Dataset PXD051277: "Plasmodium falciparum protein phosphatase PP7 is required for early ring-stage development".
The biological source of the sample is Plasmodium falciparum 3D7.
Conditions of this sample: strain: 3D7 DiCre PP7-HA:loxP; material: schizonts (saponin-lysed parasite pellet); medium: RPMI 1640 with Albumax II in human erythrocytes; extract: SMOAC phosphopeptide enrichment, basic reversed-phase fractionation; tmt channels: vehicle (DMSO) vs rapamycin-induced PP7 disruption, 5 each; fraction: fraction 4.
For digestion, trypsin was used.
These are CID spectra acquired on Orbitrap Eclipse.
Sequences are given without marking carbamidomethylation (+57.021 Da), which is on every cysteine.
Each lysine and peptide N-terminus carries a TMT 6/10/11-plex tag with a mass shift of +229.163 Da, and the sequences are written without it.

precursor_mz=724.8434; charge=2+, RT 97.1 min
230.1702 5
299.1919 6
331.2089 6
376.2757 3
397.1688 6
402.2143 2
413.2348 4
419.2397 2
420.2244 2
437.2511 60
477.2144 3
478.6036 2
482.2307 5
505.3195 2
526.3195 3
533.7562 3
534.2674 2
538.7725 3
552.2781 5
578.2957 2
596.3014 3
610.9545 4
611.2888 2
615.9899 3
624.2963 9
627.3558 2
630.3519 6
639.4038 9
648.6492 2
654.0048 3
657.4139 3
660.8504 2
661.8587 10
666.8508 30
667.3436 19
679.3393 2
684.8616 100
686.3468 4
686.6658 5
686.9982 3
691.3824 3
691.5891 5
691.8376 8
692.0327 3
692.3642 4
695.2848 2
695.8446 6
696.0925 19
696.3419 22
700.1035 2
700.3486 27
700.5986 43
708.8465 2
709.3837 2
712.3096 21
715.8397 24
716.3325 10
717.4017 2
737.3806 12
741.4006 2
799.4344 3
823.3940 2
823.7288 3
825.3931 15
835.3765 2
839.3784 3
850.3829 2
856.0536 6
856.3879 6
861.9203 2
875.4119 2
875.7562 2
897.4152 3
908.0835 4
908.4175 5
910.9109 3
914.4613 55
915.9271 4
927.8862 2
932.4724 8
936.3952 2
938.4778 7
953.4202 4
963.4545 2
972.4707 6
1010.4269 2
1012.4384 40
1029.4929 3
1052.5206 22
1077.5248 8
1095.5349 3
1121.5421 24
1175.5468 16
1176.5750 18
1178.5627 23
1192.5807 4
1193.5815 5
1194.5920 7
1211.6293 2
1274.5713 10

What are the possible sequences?
S[Phospho]NLICDYVR
Match confidence: confident
Other contenders: -

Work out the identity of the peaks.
[(437.2511, "y(3)"), (914.4613, "b(6)-H3PO4"), (1012.4384, "b(6)"), (715.8397, "parent-H2O++"), (1052.5206, "y(8)"), (712.3096, "y(5)"), (825.3931, "y(6)"), (737.3806, "b(4)"), (1274.5713, "b(8)"), (716.3325, "parent-NH3++"), (639.4038, "b(4)-H3PO4"), (624.2963, "b(3)"), (1077.5248, "b(7)-H3PO4"), (938.4778, "y(7)"), (397.1688, "b(1)"), (552.2781, "y(4)"), (230.1702, "tag ion"), (413.2348, "b(2)-H3PO4"), (526.3195, "b(3)-H3PO4"), (897.4152, "b(5)"), (799.4344, "b(5)-H3PO4"), (596.3014, "a(3)"), (419.2397, "y(3)-H2O"), (709.3837, "a(4)"), (420.2244, "y(3)-NH3"), (695.2848, "y(5)-NH3"), (534.2674, "y(4)-H2O")]

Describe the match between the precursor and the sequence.
The theoretical m/z is 724.8440, which gives an error of -0.8 ppm.